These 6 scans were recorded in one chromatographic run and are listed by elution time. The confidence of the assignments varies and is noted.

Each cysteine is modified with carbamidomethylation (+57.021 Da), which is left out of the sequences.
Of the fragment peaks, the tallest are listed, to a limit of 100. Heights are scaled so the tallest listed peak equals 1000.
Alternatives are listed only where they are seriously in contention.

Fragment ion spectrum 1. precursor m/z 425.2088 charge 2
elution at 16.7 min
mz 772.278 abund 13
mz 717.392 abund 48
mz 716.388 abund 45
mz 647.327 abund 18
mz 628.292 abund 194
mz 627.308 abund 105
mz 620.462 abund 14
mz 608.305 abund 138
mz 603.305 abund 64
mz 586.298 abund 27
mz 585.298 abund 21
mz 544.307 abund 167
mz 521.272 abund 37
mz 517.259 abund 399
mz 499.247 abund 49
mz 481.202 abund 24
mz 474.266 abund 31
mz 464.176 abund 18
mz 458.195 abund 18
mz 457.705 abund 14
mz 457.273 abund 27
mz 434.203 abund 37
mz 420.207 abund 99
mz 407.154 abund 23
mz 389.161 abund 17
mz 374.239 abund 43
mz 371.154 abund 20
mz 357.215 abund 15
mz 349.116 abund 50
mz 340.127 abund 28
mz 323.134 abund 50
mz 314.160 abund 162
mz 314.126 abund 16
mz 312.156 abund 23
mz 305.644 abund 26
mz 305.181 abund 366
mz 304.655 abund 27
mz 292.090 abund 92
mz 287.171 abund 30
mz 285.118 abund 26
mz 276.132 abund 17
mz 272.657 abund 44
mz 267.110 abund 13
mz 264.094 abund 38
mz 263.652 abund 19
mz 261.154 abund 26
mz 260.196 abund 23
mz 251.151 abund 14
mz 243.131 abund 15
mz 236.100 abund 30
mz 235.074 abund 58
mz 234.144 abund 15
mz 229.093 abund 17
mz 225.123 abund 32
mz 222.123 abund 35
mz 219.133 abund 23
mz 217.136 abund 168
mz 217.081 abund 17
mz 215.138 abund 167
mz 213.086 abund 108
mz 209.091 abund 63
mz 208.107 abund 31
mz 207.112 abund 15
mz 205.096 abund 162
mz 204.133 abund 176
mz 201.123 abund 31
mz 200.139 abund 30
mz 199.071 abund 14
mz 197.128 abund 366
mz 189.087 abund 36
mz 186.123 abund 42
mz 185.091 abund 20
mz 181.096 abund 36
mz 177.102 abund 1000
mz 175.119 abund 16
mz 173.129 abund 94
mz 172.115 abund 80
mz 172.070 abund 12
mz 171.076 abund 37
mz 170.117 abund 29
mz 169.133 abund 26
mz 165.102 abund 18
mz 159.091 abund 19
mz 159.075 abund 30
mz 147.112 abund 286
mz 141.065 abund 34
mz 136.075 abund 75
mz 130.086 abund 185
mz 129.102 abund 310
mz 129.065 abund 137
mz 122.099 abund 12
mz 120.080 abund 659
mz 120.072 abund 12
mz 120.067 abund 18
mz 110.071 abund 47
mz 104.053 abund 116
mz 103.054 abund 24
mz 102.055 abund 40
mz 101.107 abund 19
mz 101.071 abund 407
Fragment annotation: a2 (177.102); immonium F (120.080); immonium Q (101.071); y5 (517.259); y3 (305.181); y1-H2O (129.102); y1 (147.112); y6-NH3 (628.292); y1-NH3 (130.086); y2 (204.133); y6-H2O++ (314.160); b2 (205.096); internal PD (213.086); y6-H2O (627.308); y4 (420.207); y5-H2O (499.247); y2-H2O (186.123); internal DT-CO (189.087); internal TG-H2O (141.065); y3-H2O (287.171); internal TG (159.075); internal PDTG (371.154); internal PD-CO (185.091); immonium K (101.107); internal DT (217.081); internal FQ (276.132); internal DT-H2O (199.071)
Assignment: GFQPDTGK
Posterior probability: 95%
Next best: none close
Theoretical neutral mass: 848.4028 Da | Stretches of unproven order: G1-F2

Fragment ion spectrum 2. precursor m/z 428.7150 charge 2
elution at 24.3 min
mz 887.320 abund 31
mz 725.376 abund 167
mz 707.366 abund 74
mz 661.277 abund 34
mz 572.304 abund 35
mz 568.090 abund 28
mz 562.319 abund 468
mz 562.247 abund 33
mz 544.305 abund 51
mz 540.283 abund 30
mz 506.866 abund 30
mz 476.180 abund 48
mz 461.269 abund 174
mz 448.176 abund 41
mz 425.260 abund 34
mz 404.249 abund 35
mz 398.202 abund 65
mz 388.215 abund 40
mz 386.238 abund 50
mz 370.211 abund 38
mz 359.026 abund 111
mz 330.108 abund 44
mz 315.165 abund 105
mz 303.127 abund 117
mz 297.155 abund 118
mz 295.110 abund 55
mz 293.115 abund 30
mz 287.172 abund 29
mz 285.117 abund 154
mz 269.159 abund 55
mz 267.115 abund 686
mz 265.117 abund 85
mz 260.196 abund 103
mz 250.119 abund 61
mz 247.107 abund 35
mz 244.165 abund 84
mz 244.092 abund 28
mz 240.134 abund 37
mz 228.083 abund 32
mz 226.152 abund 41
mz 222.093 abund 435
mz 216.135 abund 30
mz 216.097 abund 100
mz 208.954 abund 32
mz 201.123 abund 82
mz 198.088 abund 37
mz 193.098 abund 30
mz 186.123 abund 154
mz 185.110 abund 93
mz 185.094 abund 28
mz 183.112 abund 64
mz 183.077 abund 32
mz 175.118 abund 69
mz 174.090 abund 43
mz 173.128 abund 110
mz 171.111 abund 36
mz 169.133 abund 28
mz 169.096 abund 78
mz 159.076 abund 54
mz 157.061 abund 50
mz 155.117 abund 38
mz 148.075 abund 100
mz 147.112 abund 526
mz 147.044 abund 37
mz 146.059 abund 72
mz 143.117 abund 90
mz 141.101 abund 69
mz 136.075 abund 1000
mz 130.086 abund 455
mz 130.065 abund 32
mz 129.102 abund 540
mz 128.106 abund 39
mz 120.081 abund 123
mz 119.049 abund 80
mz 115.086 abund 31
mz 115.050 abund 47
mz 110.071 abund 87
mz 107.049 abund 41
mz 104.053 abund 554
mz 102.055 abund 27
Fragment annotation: immonium Y (136.075); a2 (267.115); immonium M (104.053); y1-H2O (129.102); y1 (147.112); y6 (562.319); y1-NH3 (130.086); y5 (461.269); y7 (725.376); internal TGGS (303.127); internal SI-CO (173.128); internal GGSI (315.165); y2 (260.196); internal TGG (216.097); internal YT (265.117); internal SI (201.123); y7-H2O (707.366); internal SI-H2O (183.112); b2 (295.110); internal TG (159.076); y6-H2O (544.305); y4-H2O (386.238); internal GG (115.050); internal TGG-H2O (198.088); y4 (404.249); internal YT-H2O (247.107)
Assignment: MYTGGSIK
Posterior probability: 95%
Next best: none close
Theoretical neutral mass: 855.4160 Da | Stretches of unproven order: G5-S6

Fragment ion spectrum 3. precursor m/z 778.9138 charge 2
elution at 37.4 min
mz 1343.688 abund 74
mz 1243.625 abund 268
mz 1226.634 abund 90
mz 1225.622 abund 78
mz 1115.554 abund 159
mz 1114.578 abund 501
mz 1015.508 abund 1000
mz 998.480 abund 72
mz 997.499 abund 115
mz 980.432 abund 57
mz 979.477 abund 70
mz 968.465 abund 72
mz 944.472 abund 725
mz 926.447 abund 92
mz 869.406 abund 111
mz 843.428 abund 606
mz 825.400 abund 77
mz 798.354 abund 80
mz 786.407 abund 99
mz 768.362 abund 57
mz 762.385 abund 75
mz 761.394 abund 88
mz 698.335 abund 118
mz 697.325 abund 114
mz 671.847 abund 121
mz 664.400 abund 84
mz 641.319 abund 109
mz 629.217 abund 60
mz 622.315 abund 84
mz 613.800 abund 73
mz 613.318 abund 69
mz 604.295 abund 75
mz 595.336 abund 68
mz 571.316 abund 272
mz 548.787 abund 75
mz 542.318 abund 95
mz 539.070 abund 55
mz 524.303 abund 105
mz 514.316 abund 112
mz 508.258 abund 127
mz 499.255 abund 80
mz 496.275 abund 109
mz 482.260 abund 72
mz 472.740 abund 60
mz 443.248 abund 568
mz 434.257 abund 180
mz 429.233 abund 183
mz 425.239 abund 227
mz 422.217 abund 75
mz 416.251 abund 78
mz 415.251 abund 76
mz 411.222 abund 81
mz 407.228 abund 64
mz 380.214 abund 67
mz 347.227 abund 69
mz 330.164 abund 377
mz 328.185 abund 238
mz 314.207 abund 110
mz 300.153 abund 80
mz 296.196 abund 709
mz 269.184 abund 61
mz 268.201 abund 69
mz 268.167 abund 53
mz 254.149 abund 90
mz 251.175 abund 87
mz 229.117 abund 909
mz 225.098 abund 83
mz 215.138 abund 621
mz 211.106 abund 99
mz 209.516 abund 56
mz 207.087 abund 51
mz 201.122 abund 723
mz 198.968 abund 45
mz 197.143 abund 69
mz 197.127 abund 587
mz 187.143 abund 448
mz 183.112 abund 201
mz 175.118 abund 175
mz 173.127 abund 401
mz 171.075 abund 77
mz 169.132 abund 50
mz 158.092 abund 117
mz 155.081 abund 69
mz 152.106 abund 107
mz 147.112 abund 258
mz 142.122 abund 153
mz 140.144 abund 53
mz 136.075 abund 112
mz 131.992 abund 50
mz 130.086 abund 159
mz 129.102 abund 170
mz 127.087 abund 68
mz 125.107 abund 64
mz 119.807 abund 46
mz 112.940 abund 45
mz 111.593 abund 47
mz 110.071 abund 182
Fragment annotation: none made
Assignment: unidentified

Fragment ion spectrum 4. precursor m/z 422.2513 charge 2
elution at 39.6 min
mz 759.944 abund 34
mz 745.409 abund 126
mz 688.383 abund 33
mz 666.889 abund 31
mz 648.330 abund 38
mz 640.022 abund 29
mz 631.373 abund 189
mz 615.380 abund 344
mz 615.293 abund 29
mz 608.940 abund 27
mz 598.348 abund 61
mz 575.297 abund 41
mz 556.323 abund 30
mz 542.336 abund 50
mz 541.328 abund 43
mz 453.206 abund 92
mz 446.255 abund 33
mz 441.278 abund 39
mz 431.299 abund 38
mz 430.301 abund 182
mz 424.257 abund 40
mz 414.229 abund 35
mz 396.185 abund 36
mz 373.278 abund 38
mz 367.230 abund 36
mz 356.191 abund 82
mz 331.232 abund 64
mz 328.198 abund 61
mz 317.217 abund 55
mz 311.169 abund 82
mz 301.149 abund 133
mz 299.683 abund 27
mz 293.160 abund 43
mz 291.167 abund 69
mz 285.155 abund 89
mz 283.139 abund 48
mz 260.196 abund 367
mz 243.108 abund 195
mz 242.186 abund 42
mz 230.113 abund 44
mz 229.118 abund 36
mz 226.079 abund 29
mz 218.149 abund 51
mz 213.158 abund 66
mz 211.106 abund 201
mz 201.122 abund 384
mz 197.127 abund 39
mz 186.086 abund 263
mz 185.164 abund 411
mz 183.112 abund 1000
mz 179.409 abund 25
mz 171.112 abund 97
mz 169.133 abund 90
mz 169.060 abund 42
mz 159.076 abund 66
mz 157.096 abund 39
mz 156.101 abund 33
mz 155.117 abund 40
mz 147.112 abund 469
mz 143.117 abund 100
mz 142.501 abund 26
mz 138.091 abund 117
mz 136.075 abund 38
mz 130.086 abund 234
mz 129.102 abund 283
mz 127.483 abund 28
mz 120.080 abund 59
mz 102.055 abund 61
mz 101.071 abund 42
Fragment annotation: none made
Assignment: no confident match

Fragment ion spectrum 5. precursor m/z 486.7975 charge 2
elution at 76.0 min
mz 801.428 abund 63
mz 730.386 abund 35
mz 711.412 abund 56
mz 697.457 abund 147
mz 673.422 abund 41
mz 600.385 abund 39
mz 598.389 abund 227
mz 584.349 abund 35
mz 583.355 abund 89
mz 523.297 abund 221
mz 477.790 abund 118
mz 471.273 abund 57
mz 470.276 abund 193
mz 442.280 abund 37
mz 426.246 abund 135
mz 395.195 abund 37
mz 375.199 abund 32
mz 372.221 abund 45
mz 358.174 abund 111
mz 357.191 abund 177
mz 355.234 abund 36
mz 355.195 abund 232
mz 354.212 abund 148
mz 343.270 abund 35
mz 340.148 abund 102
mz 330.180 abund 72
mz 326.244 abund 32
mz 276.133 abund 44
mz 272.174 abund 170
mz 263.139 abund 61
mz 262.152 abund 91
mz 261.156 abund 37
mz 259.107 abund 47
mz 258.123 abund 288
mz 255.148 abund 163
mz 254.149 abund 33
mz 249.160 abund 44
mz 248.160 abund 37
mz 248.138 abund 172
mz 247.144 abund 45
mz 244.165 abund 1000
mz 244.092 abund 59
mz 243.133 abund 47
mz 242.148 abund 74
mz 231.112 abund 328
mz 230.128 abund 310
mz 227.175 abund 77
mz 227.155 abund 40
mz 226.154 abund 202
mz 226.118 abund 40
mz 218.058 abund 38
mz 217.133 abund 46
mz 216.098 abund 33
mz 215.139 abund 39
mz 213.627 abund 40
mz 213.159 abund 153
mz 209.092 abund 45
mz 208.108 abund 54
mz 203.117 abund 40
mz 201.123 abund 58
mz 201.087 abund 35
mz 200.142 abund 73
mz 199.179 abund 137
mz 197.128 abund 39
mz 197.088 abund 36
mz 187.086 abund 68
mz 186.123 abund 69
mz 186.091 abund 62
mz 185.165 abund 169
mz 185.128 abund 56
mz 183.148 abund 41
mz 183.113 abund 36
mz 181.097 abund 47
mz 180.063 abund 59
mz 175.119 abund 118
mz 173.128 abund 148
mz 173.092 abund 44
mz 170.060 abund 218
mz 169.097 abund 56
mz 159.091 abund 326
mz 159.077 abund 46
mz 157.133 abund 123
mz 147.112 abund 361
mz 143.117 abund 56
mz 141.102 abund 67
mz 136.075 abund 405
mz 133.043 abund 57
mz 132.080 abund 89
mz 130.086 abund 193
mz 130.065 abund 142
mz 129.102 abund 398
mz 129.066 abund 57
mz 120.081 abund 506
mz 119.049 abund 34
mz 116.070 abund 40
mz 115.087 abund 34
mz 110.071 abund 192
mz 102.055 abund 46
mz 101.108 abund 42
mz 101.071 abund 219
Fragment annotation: y2 (244.165); immonium F (120.081); y1-H2O (129.102); y1 (147.112); b2-H2O (258.123); y3-NH3 (355.195); y5 (598.389); a1 (101.071); y2-H2O (226.154); b4-H2O (470.276); y1-NH3 (130.086); b3-H2O (357.191); a2 (248.138); y3-H2O (354.212); y6 (697.457); precursor-H2O++ (477.790); b3-NH3 (358.174); b5-H2O (583.355); b6-H2O (711.412); b2-NH3 (259.107); y3 (372.221); b2 (276.133); immonium K (101.108); y2-H2O 13C (227.155); internal LLQ (355.234); internal VLL (326.244); b3 (375.199)
Assignment: QFVLLQPK
Posterior probability: 75%
Next best: none close

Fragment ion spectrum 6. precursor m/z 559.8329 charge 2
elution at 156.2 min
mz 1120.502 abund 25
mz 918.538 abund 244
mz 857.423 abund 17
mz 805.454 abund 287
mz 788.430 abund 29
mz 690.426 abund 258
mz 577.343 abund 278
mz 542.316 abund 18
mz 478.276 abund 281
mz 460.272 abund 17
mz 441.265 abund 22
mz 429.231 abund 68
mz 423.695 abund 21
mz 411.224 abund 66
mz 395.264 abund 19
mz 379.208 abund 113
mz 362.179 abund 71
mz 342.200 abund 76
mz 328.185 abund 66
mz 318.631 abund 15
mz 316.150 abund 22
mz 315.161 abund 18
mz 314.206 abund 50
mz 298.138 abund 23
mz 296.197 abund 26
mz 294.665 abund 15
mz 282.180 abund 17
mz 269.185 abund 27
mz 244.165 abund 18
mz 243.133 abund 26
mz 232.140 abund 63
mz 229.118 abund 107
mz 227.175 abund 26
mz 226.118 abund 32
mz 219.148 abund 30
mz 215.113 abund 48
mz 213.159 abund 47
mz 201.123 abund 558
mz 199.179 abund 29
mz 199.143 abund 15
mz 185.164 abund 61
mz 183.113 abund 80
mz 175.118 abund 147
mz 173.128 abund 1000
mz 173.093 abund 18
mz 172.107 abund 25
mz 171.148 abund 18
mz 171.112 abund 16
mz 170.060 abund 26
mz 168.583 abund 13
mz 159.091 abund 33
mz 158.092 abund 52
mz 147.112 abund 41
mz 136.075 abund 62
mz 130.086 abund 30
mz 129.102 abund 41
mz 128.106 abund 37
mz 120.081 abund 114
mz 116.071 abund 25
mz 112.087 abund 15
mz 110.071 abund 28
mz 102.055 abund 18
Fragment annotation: none made
Assignment: unassigned

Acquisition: Cleaved with trypsin. Setup: Q Exactive, HCD.